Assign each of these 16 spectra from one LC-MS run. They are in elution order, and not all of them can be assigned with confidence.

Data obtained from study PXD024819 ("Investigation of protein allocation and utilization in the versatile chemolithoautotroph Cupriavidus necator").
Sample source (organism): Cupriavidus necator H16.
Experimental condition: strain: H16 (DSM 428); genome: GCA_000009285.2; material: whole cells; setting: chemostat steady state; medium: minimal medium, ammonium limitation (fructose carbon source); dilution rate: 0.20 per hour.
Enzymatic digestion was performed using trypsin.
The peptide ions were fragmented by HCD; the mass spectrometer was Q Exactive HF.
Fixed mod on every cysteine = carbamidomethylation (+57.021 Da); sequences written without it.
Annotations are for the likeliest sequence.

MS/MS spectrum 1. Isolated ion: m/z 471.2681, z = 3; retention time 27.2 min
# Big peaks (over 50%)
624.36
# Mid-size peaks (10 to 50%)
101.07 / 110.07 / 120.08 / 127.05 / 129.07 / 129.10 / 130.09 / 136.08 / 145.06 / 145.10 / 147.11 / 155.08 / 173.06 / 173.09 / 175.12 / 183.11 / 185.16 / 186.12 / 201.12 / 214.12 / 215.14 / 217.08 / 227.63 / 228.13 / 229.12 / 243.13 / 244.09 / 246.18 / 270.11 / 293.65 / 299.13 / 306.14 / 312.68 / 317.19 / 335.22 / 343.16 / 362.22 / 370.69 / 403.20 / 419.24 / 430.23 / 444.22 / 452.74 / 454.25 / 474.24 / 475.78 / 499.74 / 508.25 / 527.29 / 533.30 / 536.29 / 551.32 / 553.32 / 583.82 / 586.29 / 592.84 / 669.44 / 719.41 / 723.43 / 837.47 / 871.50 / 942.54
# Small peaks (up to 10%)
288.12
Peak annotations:
101.07: a2
129.07: b2
129.10: y1-H2O
130.09: y1-NH3
147.11: y1
228.13: b3
246.18: y2
270.11: int EAS-H2O
288.12: int EAS
335.22: y6^2
527.29: y10-H2O^2
536.29: y10^2
592.84: y11^2
669.44: y6
871.50: y8
942.54: y9
Best match: GAVIEASDVRPAVK
ID confidence: confident
Modifications: none | Specificity: one end was not made by the enzyme

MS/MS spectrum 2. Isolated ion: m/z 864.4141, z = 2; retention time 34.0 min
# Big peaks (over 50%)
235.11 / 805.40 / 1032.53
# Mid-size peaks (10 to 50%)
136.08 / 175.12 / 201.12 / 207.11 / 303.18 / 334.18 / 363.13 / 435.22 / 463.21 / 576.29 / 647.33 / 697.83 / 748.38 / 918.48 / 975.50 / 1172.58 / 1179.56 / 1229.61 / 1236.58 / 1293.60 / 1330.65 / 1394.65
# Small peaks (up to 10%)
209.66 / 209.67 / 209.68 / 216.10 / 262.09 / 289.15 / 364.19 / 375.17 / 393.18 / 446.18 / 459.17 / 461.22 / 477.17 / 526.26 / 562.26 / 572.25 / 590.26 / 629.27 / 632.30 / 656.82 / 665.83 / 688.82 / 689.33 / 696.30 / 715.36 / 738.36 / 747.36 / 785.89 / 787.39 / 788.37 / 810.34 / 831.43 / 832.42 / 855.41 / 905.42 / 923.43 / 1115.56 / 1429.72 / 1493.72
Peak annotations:
136.08: immonium Y
175.12: y1
201.12: int VT
207.11: a2
216.10: int TGG
235.11: b2
262.09: int GGM(ox)
303.18: y2
334.18: b3
363.13: int TGGM(ox)
364.19: int YVT
435.22: b4
446.18: y3-NH3
463.21: y3
576.29: y4
632.30: b7-CH4SO
647.33: y5
665.83: y14-CH4SO^2
688.82: y14-H2O^2
689.33: b8-CH4SO
696.30: b7
697.83: y14^2
715.36: y15-CH4SO^2
738.36: y15-H2O^2
747.36: y15^2
748.38: y6
787.39: y7-H2O
788.37: y7-NH3
805.40: y7
810.34: b9
832.42: parent-CH4SO^2
855.41: parent-H2O^2
905.42: b10-H2O
918.48: y8
923.43: b10
975.50: y9
1032.53: y10
1115.56: y11-CH4SO
1172.58: y12-CH4SO
1179.56: y11
1229.61: y13-CH4SO
1236.58: y12
1293.60: y13
1330.65: y14-CH4SO
1394.65: y14
1429.72: y15-CH4SO
1493.72: y15
Best match: AYVTGGM(ox)GGIGTAICQR
ID confidence: confident
Modifications: oxidation on M7 | Specificity: one end was not made by the enzyme

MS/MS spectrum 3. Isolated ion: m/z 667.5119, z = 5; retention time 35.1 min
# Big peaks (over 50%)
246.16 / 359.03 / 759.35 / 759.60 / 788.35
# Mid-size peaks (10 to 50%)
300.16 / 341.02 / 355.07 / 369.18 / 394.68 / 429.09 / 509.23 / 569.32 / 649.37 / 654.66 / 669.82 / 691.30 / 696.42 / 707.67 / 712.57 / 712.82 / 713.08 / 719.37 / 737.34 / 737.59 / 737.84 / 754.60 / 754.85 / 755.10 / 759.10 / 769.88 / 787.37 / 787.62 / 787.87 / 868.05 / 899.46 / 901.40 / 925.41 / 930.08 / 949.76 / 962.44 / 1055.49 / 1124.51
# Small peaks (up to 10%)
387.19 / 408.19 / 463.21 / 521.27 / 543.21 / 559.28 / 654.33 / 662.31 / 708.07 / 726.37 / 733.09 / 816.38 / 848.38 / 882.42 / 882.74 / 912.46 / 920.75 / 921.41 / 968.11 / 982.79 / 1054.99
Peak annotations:
246.16: y2
300.16: b3
369.18: b4-H2O
387.19: b4
394.68: y7^2
463.21: y8^2
543.21: int PSEND
559.28: y15^3
669.82: y12^2
691.30: y6
726.37: y13^2
769.88: y14^2
788.35: y7
920.75: y24^3
925.41: y8
949.76: y25^3
982.79: y26^3
1124.51: y10
Best match: ADLSVSDMDRPYYGSHSLTIAQHPSENDAR picked at isotope +1
ID confidence: fairly confident
Modifications: none

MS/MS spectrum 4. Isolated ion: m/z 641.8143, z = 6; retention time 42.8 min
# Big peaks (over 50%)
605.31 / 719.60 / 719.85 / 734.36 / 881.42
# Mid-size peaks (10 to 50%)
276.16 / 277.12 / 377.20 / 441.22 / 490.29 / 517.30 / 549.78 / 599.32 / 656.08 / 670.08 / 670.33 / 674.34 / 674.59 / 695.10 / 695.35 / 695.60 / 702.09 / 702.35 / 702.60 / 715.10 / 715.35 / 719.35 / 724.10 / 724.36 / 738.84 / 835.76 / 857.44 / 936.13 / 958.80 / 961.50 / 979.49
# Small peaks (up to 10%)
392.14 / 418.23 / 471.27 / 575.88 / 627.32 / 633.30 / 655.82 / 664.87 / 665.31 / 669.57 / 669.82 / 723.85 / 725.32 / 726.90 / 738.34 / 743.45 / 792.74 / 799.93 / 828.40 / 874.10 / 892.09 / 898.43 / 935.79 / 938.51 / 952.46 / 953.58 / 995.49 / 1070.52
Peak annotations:
276.16: y2
377.20: y3
392.14: int FED
441.22: y7^2
490.29: y4
549.78: b10^2
599.32: b11^2
605.31: y5
726.90: b14^2
734.36: y6
792.74: b22^3
835.76: b23^3
874.10: b24^3
881.42: y7
935.79: b26^3
936.13: b26^3 isotope
952.46: y8
961.50: b9
Best match: TVGDKLEAFHVVGVKPGFNNHEEN(deam)GQSAFEDITEK picked at isotope +2
ID confidence: tentative
Runners-up: TVGDKLEAFHVVGVKPGFNN(deam)HEENGQSAFEDITEK picked at isotope +2 (doubtful); TVGDKLEAFHVVGVKPGFN(deam)NHEENGQSAFEDITEK picked at isotope +2 (doubtful)

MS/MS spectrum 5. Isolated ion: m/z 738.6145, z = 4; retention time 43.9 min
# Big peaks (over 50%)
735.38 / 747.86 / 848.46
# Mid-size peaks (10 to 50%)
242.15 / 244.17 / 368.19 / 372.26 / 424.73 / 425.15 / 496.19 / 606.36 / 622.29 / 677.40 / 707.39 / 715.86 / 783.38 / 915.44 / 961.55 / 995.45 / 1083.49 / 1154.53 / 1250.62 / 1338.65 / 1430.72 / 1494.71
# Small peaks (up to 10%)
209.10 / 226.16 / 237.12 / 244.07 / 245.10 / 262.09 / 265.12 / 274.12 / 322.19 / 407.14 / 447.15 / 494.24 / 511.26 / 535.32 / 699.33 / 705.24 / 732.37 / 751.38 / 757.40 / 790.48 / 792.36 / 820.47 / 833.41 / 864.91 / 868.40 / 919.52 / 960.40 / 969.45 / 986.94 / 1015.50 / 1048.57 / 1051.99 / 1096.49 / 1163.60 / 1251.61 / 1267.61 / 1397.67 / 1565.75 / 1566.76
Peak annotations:
209.10: b2
226.16: y2-H2O
237.12: int TY-CO
242.15: int QL
244.07: int CT-H2O
244.17: y2
245.10: int PM(ox)
262.09: int CT
265.12: int TY
274.12: int IC
322.19: b3
368.19: b7^2
372.26: y3
407.14: int CTY-H2O
424.73: b8^2
425.15: int CTY
447.15: int PM(ox)SD
494.24: b5
496.19: int CTYA
535.32: y4
606.36: y5
622.29: b6
677.40: y6
705.24: int PM(ox)SDEE
707.39: a7
715.86: y13-CH4SO^2
735.38: b7
747.86: y13^2
751.38: y14-CH4SO^2
783.38: y14^2
790.48: y7
820.47: a8
848.46: b8
864.91: y15^2
915.44: y16^2
919.52: y8
961.55: b9
986.94: y17-NH3^2
995.45: y17^2
1048.57: y9
1051.99: y18^2
1163.60: y10
1250.62: y11
1397.67: y12
1430.72: y13-CH4SO
1494.71: y13
1565.75: y14
1566.76: y14 isotope
Best match: AHLGDQLIICTYAPM(ox)SDEEIAAYKPK picked at isotope +1
ID confidence: confident
Modifications: oxidation on M15

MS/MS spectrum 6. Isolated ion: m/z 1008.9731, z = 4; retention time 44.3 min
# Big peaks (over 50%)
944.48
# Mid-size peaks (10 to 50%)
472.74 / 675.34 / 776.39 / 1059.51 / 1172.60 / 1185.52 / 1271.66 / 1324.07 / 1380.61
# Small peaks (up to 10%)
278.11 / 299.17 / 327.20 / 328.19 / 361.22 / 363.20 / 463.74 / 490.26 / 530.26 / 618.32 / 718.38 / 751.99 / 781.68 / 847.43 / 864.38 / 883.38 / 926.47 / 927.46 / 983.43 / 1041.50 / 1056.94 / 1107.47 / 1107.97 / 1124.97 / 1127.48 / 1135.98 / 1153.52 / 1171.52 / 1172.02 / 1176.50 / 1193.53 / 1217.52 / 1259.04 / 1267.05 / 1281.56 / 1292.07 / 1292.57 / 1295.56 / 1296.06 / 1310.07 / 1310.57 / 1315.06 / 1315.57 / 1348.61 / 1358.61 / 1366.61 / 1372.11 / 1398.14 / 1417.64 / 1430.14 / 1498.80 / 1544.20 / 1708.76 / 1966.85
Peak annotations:
278.11: int YGG
299.17: b3
327.20: int GGIV
328.19: int VID
361.22: y3
463.74: y9-H2O^2
472.74: y9^2
490.26: y4
530.26: y10^2
618.32: y5
675.34: y6
776.39: y7
847.43: y8
926.47: y9-H2O
927.46: y9-NH3
944.48: y9
983.43: b17^2
1041.50: y10-H2O
1056.94: b18^2
1059.51: y10
1107.47: b19^2
1107.97: b19^2 isotope
1127.48: b20-NH3^2
1135.98: b20^2
1172.60: y11
1176.50: b10-NH3
1185.52: b21^2
1193.53: b10
1267.05: b22^2
1271.66: y12
1295.56: b23^2
1296.06: b23^2 isotope
1315.06: b24-H2O^2
1315.57: b24-NH3^2
1324.07: b24^2
1380.61: b25^2
1417.64: b12
1430.14: b26^2
1498.80: y15
1544.20: b28^2
1708.76: b15
Best match: VAQTGSYWYHSHSGFQEM(ox)TGVYGGIVIDPATGQESVR picked at isotope +2
ID confidence: confident
Modifications: oxidation on M18

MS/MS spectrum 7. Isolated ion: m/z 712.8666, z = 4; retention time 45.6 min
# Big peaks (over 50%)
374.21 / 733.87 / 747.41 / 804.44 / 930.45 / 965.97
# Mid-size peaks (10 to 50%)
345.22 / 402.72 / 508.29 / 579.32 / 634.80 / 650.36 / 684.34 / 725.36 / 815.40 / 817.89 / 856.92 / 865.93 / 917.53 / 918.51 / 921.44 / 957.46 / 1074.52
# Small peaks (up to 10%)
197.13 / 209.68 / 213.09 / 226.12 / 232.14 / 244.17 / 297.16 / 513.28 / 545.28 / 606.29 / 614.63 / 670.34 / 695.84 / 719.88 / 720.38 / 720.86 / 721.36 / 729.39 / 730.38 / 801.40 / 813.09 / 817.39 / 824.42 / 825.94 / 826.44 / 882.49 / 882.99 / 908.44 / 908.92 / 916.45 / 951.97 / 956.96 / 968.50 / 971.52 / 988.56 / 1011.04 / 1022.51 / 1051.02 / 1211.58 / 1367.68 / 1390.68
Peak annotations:
213.09: int PD
226.12: int GPA
232.14: y2
297.16: b5-NH3^2
345.22: y3
374.21: y7^2
402.72: y8^2
508.29: y4
513.28: b4
579.32: y5
606.29: b10^2
634.80: b11^2
650.36: y6
684.34: b12^2
725.36: b6
730.38: y7-NH3
733.87: b13^2
747.41: y7
804.44: y8
815.40: b14^2
824.42: b7
856.92: b15-H2O^2
865.93: b15^2
917.53: y9
921.44: b16-H2O^2
930.45: b16^2
956.96: b17-H2O^2
957.46: b17-NH3^2
965.97: b17^2
988.56: y10
1022.51: b18^2
1051.02: b19^2
1074.52: b9
1211.58: b10
1367.68: b12
Best match: RLNEPDVSYHGVVYTEALGPAAYIGR picked at isotope +1
ID confidence: confident
Modifications: none

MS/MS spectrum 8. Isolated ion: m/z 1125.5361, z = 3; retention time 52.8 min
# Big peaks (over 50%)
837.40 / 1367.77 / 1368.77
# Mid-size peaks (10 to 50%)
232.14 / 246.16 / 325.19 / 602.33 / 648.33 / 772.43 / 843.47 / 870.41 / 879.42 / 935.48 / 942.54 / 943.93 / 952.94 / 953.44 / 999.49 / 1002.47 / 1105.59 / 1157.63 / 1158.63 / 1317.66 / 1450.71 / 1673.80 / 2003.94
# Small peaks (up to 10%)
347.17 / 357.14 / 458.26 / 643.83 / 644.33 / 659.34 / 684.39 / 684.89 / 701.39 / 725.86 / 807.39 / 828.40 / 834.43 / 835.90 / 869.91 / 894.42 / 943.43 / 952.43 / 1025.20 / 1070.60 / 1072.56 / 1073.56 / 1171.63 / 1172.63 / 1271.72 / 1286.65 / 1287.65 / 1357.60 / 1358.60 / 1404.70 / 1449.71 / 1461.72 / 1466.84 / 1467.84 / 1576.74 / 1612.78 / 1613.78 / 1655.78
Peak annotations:
232.14: y2
325.19: int PLN
347.17: y3
357.14: int PN(deam)GS
648.33: y6
659.34: y13^2
828.40: y17-H2O^2
834.43: y8
837.40: y17^2
894.42: y18^2
935.48: y9
999.49: y20^2
1105.59: y11
1317.66: y13
1357.60: b12-H2O
1358.60: b12-NH3
1404.70: y14
1461.72: y15
1576.74: y16
1655.78: y17-H2O
1673.80: y17
Best match: FVDNYGSVTQTYPLNPN(deam)GSPDGITSVTTVDGR picked at isotope +2
ID confidence: fairly confident
Modifications: deamidation on N17

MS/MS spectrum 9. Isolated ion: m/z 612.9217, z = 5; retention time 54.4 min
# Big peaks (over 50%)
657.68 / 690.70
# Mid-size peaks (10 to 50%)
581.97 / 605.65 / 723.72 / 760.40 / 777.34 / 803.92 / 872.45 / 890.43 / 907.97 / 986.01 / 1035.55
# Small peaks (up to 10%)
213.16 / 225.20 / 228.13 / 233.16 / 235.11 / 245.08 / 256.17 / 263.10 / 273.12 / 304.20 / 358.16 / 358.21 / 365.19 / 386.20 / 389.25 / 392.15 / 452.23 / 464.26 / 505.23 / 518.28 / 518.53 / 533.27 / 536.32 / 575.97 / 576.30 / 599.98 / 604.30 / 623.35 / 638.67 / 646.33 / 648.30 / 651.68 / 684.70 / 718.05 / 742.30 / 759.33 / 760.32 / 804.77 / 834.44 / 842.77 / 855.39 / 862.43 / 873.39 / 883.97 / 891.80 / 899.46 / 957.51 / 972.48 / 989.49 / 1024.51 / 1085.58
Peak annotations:
213.16: int LV
228.13: int NI
235.11: int FS
245.08: int DE
256.17: int VVG
263.10: int FD
273.12: b3
358.16: int DEL
358.21: a4
365.19: int GVAH
386.20: b4
392.15: int FDE
505.23: int IFDE
533.27: b5
581.97: y14^3
605.65: y15^3
638.67: y16^3
648.30: b6
657.68: y17^3
690.70: y18^3
723.72: y19^3
759.33: b7-H2O
760.32: b7-NH3
760.40: y12^2
777.34: b7
803.92: y13^2
842.77: y22^3
862.43: a8
872.45: y14^2
873.39: b8-NH3
890.43: b8
891.80: y23^3
899.46: y15-NH3^2
907.97: y15^2
957.51: y16^2
972.48: b9-NH3
986.01: y17^2
989.49: b9
1024.51: y8
1035.55: y18^2
Best match: ASNIFDELVVGVAHSPNKRPFFSLEER picked at isotope +2
ID confidence: confident
Modifications: none

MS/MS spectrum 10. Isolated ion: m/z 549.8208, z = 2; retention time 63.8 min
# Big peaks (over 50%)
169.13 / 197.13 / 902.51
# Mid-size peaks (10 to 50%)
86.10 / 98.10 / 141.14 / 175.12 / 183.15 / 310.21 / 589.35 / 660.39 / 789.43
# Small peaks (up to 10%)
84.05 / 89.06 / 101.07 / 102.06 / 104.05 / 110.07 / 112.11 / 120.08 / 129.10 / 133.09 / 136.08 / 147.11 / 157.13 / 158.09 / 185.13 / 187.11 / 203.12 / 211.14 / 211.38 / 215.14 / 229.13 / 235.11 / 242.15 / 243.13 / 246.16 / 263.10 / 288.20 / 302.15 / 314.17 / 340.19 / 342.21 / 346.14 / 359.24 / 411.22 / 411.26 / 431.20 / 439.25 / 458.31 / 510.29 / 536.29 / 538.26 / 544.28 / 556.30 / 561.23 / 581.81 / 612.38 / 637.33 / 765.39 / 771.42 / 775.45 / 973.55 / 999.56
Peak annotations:
84.05: immonium E-H2O
86.10: immonium L/I
98.10: a1
102.06: immonium E
104.05: immonium M
157.13: int AL-CO
158.09: y1-NH3
169.13: a2
175.12: y1
185.13: int AL
197.13: b2
215.14: int LE-CO
229.13: y2-NH3
243.13: int LE
246.16: y2
302.15: int AMV
310.21: b3
314.17: int ALE
342.21: y3-NH3
359.24: y3
411.26: a4
431.20: int EAMV
439.25: b4
458.31: y4
510.29: b5
589.35: y5
660.39: y6
771.42: y7-H2O
789.43: y7
902.51: y8
973.55: y9
Best match: (+26)-VALEAMVLAR
ID confidence: fairly confident
Modifications: an acetaldehyde adduct on the N-terminus

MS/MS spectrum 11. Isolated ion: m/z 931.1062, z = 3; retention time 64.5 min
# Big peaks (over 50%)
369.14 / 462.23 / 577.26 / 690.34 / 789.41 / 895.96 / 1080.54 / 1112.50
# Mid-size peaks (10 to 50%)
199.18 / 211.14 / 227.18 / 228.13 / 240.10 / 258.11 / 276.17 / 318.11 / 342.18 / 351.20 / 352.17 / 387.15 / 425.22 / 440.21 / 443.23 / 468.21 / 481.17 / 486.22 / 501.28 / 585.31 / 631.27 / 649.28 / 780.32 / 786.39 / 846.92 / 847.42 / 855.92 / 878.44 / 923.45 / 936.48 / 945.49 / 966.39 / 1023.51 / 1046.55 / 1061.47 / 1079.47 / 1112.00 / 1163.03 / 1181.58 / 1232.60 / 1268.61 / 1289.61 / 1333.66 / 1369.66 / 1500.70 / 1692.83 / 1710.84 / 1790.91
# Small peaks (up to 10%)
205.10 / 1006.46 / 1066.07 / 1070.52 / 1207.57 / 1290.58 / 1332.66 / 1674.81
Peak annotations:
211.14: int IP
240.10: b2-H2O
258.11: b2
318.11: int MGE
342.18: int PLM
369.14: b3-H2O
387.15: b3
443.23: int PLMT
462.23: y4
468.21: b4-H2O
481.17: int YMGE
486.22: b4
577.26: y5
631.27: b5-H2O
649.28: b5
690.34: y6
780.32: b6
789.41: y7
846.92: y16-H2O^2
847.42: y16-H2O^2 isotope
855.92: y16^2
936.48: y8
966.39: b8
1023.51: y9
1061.47: b9-H2O
1079.47: b9
1080.54: y10
1181.58: y11
1268.61: y12
1289.61: b11
1369.66: y13
1500.70: y14
1692.83: y16-H2O
1710.84: y16
Best match: EQEVYMGEIPLMTSTGSFVIN(deam)GTER picked at isotope +2
ID confidence: fairly confident
Modifications: deamidation on N21

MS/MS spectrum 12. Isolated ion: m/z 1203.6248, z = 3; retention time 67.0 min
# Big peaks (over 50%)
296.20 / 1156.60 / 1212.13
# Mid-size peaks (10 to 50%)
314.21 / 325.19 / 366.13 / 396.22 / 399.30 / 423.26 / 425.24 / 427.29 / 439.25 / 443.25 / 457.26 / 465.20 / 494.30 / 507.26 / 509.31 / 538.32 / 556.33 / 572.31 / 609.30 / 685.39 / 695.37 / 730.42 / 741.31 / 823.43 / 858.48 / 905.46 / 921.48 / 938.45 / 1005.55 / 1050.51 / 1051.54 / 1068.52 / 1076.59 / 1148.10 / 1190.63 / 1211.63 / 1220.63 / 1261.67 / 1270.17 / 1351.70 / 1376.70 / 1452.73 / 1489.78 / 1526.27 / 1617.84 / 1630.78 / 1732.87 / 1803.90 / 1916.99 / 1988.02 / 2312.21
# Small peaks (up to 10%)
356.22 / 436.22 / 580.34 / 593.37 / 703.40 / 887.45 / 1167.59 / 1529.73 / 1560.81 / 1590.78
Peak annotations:
296.20: b3-H2O
314.21: b3
325.19: int VQP
356.22: int IIE
366.13: int SDY
396.22: int PNLA
399.30: a4
423.26: y3
427.29: b4
457.26: int TIIE
465.20: int SDYV
494.30: y4
509.31: int PNLAL
538.32: b5-H2O
556.33: b5
580.34: int PNLALA
593.37: y5
685.39: b6-H2O
703.40: b6
730.42: y6
858.48: y7
887.45: b8-H2O
905.46: b8
1005.55: y8
1050.51: b9-H2O
1068.52: b9
1076.59: y9
1148.10: y22-NH3^2
1156.60: y22^2
1167.59: b10
1190.63: y10
1211.63: y23-H2O^2
1212.13: y23-NH3^2
1220.63: y23^2
1261.67: y11
1270.17: y24^2
1351.70: y25^2
1376.70: y12
1452.73: y27^2
1489.78: y13
1526.27: y28^2
1560.81: y14
1590.78: y29^2
1617.84: y15
1732.87: y16
1803.90: y17
1916.99: y18
1988.02: y19
2312.21: y22
Best match: VTIIEFSDYVQPNLALADGAIDANAFQHVAYLK picked at isotope +2
ID confidence: confident
Modifications: none

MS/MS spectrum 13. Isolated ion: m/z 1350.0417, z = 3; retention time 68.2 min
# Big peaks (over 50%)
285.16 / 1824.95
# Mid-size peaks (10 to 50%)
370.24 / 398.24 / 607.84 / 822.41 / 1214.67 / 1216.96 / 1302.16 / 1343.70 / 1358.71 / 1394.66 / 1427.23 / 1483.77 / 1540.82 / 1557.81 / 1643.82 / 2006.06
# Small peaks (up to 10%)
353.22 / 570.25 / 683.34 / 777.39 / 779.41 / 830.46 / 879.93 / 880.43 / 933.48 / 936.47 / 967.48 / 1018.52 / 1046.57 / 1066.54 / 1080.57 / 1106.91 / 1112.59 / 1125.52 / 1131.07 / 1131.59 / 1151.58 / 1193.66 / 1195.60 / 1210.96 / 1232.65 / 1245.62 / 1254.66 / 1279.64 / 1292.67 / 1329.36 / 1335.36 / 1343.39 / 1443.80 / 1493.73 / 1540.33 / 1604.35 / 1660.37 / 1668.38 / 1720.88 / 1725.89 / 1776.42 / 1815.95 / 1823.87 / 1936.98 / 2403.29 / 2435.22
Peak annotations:
285.16: b3
370.24: a4
398.24: b4
570.25: int PTDQQ
607.84: y11^2
683.34: int PTDQQI
822.41: y15^2
830.46: y8
879.93: y16^2
880.43: y16^2 isotope
936.47: y17^2
967.48: b9
1066.54: y19^2
1080.57: b10
1131.07: y20^2
1193.66: b11
1214.67: y11
1245.62: y22^2
1254.66: y33^3
1292.67: y34^3
1302.16: y23^2
1343.70: parent-NH3^3
1358.71: y24^2
1427.23: y25^2
1443.80: b13
1483.77: y26^2
1540.33: y27^2
1540.82: y27^2 isotope
1604.35: y28^2
1643.82: y15
1668.38: y29^2
1725.89: y30^2
1776.42: y31^2
1815.95: y32-H2O^2
1824.95: y32^2
2403.29: b21
Best match: AVNIPTDQQILHILTQEFIIDGQEDVREPIGMSGIR picked at isotope +2
ID confidence: confident
Modifications: none

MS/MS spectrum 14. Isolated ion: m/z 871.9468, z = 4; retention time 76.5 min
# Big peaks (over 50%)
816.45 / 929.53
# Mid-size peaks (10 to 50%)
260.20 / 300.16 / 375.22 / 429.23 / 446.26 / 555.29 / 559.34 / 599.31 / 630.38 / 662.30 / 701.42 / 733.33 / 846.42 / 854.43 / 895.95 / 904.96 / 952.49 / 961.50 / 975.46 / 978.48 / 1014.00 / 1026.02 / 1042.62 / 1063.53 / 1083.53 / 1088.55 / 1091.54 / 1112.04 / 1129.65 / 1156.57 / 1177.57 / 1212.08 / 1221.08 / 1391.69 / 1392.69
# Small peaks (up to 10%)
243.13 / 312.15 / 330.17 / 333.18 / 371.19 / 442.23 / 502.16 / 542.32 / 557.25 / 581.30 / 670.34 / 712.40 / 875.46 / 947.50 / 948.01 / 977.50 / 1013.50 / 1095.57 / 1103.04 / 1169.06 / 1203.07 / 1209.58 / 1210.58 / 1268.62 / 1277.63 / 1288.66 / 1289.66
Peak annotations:
243.13: int IE
260.20: y2
300.16: int LDA
312.15: b3-H2O
330.17: b3
371.19: int LDAA
375.22: y3
429.23: b4
446.26: y4
542.32: b5
559.34: y5
630.38: y6
701.42: y7
816.45: y8
854.43: b14^2
895.95: b15-H2O^2
904.96: b15^2
929.53: y9
952.49: b16-H2O^2
961.50: b16^2
1026.02: b17^2
1042.62: y10
1083.53: b18^2
1091.54: y20-NH3^2
1103.04: b19-H2O^2
1112.04: b19^2
1129.65: y11
1177.57: b20^2
1212.08: b21-H2O^2
1221.08: b21^2
1268.62: b22-H2O^2
1277.63: b22^2
1391.69: b24^2
Best match: VTEVLKAEEERFFETIEN(deam)GMSILDAALADLK picked at isotope +2
ID confidence: fairly confident
Modifications: deamidation on N18

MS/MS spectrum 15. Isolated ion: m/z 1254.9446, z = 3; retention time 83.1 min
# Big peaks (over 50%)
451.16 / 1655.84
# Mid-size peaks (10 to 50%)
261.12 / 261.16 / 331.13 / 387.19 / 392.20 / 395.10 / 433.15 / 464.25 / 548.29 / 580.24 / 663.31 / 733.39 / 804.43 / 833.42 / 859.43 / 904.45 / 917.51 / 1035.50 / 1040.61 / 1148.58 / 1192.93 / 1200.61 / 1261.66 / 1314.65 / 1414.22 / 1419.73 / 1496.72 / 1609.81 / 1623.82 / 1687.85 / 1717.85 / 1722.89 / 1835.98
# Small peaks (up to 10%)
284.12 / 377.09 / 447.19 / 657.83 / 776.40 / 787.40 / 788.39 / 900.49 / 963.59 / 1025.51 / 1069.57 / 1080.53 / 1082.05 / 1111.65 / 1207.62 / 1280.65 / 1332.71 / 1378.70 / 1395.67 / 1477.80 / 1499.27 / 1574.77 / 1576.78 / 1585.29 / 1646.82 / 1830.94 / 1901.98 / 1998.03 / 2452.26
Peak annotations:
284.12: b3
447.19: b4
464.25: y4
580.24: int PYFGD
733.39: y7
787.40: y8-NH3
804.43: y8
859.43: y16^2
900.49: y9-NH3
917.51: y9
1192.93: y34^3
1207.62: y23^2
1378.70: y26^2
1414.22: y27^2
1499.27: y29^2
1576.78: y31-NH3^2
1585.29: y31^2
1646.82: y15
1717.85: y16
1830.94: y17
1901.98: y18
1998.03: y19-NH3
Best match: DAPYFGDGLAENVAEQALAIANDYSHILAPATPYGK
ID confidence: fairly confident
Modifications: none | Specificity: one end was not made by the enzyme

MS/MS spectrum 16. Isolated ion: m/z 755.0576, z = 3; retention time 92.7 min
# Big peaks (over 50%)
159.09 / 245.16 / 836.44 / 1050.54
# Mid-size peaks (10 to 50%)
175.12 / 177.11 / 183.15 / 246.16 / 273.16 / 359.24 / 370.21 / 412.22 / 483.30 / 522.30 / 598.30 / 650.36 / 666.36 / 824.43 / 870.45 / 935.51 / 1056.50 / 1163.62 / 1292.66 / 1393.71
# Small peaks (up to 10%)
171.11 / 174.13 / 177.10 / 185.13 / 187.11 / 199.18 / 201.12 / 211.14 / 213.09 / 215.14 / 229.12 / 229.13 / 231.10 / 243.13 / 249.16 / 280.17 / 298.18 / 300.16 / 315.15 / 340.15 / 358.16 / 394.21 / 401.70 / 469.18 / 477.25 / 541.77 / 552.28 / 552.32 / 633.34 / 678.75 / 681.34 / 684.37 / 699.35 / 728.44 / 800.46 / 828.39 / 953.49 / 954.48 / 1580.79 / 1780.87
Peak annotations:
159.09: immonium W
175.12: y1
183.15: int PI-CO
185.13: int IA
201.12: int IS
211.14: int PI
213.09: int TE-H2O
215.14: int EL-CO
229.12: int LD
229.13: y2-NH3
231.10: int TE
243.13: int EL
245.16: a2
246.16: y2
273.16: b2
280.17: int PIS-H2O
298.18: int PIS
315.15: int WQ
340.15: int ELD-H2O
358.16: int ELD
359.24: y3
370.21: b3
412.22: int PISN
483.30: b4
522.30: y4
552.32: b5-H2O
598.30: int PISNW
633.34: y5-NH3
650.36: y5
666.36: b6-H2O
684.37: b6
699.35: int PISNWT
836.44: y6
870.45: b7
935.51: y7
953.49: b8-H2O
954.48: b8-NH3
1050.54: y8
1163.62: y9
1292.66: y10
1393.71: y11
1780.87: y14
Best match: (+26)-VFPISNWTELDVWQYIAR
ID confidence: fairly confident
Modifications: an acetaldehyde adduct on the N-terminus